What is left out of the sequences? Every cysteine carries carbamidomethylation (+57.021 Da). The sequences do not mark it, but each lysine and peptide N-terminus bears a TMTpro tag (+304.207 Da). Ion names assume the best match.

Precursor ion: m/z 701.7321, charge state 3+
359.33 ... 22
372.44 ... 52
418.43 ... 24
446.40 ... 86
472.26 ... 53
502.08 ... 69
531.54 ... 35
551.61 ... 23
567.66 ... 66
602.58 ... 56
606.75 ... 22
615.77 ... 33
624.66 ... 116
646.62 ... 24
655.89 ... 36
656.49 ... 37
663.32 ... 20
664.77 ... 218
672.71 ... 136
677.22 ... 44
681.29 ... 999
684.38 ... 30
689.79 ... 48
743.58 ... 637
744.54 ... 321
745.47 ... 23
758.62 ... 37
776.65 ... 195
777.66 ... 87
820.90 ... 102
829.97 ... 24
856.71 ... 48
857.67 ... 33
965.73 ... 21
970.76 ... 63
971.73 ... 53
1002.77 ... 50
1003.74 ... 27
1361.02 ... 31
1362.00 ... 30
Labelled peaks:
ion	m/z
y3 +ALR	359.33
y4 +S	446.40
y6 +TV	646.62
y7 +P	743.58
y7++	372.44
y8 +L	856.71
y9 +N	970.76
y10++ +M	551.61
y12++ +PE	664.77
b1 +I	418.43
b2 +I	531.54
b3 +A	602.58
b5 +SS	776.65
b7 +PE	1002.77
b8++ +M	567.66
b9++ +N	624.66
b10 +L	1361.02
b10++	681.29
b5-H2O	758.62
b13-H2O++	820.90
y7 isotope	744.54
b5 isotope	777.66
y8 isotope	857.67
b7 isotope	1003.74
b10 isotope	1362.00
Candidates: {"IIASSPEMNLPTVSALR": "confident"}
Modified residues: only the fixed ones | Calculated monoisotopic mass: 2102.1730 Da | Explained intensity: 84% | From protein: Pyrroline-5-carboxylate reductase 2 (PYCR2, Q96C36) | Taxon: Homo sapiens | Observed mass: 2102.174 Da | Residues whose order the peaks leave open: P6-E7, T12-V13, A15-R17

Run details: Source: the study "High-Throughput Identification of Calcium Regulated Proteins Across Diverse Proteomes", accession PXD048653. Sample species: Homo sapiens. Recorded for this sample: strain: HEK293T; material: cell lysate, soluble fraction after heating; treatment: thermal gradient 42-62 °C (PISA). Digestion protease: trypsin. Note that the data were acquired on Orbitrap Eclipse with CID fragmentation. The fragment scans are low resolution (about ±0.5 m/z).